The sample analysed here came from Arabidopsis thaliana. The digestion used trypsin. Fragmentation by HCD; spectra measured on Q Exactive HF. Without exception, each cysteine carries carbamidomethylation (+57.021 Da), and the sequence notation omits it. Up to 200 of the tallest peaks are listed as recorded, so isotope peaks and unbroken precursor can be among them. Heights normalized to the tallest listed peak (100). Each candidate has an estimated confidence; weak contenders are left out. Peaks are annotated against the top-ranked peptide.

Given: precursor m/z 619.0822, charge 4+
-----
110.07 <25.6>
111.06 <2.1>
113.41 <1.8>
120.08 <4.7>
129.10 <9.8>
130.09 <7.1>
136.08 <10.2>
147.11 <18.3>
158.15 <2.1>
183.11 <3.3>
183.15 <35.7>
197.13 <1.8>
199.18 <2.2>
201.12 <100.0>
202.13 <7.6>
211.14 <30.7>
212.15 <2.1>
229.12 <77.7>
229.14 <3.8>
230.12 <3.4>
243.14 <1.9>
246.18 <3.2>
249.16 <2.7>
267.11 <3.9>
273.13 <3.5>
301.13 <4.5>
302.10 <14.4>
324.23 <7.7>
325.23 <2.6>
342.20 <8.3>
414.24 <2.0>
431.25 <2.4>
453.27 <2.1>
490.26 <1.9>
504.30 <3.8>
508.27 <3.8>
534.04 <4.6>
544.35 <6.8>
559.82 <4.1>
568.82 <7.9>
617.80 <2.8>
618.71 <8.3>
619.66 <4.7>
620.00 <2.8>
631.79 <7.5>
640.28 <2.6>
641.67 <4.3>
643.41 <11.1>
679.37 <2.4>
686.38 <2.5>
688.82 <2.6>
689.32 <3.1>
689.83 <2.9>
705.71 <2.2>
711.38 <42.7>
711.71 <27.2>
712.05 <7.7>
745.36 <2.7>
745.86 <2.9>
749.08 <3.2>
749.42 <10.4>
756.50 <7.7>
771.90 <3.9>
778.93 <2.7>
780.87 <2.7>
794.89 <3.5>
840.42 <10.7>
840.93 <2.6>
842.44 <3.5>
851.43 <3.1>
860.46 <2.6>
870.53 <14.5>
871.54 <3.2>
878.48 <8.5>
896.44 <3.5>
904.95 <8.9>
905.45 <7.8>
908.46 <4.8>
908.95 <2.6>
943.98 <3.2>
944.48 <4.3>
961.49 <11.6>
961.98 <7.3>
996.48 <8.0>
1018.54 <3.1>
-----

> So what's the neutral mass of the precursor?
Multiplying (m/z − 1.00728) by 4 gives a neutral mass of 2472.300 Da.

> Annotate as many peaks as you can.
147.11 y1 +K; 246.18 y2 +V; 431.25 y4 +NA; 544.35 y5 +L; 643.41 y6 +V; 756.50 y7 +L; 870.53 y8 +N; 504.30 y9 2+ +H; 568.82 y10 2+ +E; 771.90 y13 2+ +YQD; 840.42 y14 2+ +H; 904.95 y15 2+ +E; 961.49 y16 2+ +I; 711.38 y18 3+ +PI; 749.08 y19 3+ +I; 229.12 b2 +DL; 342.20 b3 +I; 129.10 y1-H2O; 130.09 y1-NH3; 559.82 y10-H2O 2+; 896.44 y15-NH3 2+; 201.12 a2; 183.15 int. IP-CO; 211.14 int. IP; 243.14 int. IE; 267.11 int. EH; 273.13 int. HY-CO; 301.13 int. HY; 324.23 int. LIP; 453.27 int. PIIE; 110.07 immonium H; 136.08 immonium Y; 202.13 a2 13C; 212.15 int. IP 13C; 230.12 b2 13C; 325.23 int. LIP 13C; 711.71 y18 3+ 13C; 712.05 y18 3+ 13C2; 840.93 y14 2+ 13C; 871.54 y8 13C; 905.45 y15 2+ 13C; 961.98 y16 2+ 13C

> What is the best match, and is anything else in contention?
DLIPIIEHYQDEHNLVLNAVK (99%)

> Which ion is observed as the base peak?
m/z 201.12 is assigned as a2, that is, the first 2 residues (DL), charge 1+, minus CO.

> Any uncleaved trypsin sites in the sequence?
The peptide contains none.

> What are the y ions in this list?
y1, y2, y4, y5, y6, y7, y8, y9, y10, y13, y14, y15, y16, y18 and y19.